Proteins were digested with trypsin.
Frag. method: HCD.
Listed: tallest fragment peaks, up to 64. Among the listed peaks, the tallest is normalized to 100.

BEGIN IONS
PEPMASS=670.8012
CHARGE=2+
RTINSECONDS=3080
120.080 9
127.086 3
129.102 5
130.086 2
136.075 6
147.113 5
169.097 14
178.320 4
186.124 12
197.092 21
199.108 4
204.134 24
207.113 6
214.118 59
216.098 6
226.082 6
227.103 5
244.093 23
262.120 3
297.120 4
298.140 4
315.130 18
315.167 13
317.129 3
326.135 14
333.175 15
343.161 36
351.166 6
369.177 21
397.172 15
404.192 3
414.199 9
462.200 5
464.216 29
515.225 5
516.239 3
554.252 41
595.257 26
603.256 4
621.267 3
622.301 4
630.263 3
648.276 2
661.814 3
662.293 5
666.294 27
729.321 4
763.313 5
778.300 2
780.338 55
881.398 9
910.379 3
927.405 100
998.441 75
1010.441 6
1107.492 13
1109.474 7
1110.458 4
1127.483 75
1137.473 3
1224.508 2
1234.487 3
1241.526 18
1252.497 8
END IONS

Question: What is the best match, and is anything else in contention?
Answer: VNEAFNAMMEGK
ID confidence: 99%

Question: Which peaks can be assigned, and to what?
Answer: 120.080 Imm-F; 129.102 y1-H2O; 130.086 y1-NH3; 147.113 y1; 186.124 a2; 197.092 b2-NH3; 204.134 y2; 214.118 b2; 216.098 internal NE-CO; 226.082 internal NE-H2O; 244.093 internal NE; 262.120 internal FN; 297.120 internal NEA-H2O; 315.130 internal NEA; 315.167 a3; 317.129 internal NAM; 326.135 b3-NH3; 333.175 y3; 343.161 b3; 397.172 b4-NH3; 404.192 internal AFNA; 414.199 b4; 462.200 internal NEAF; 464.216 y4; 595.257 y5; 621.267 y11(2+); 662.293 precursor-NH3(2+); 666.294 y6; 729.321 b7-NH3; 763.313 y7-NH3; 780.338 y7; 910.379 y8-NH3; 927.405 y8; 998.441 y9; 1109.474 y10-H2O; 1110.458 y10-NH3; 1127.483 y10; 1137.473 b10; 1224.508 y11-NH3; 1241.526 y11

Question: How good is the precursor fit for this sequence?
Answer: Compared with the calculated m/z (670.8023), the error amounts to -1.6 ppm.

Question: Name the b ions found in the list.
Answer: b2, b3, b4 and b10.

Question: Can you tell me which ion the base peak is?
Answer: The peak at m/z 927.405 belongs to y8, i.e. the last 8 residues (FNAMMEGK), charge 1+.

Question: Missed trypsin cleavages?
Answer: No, none.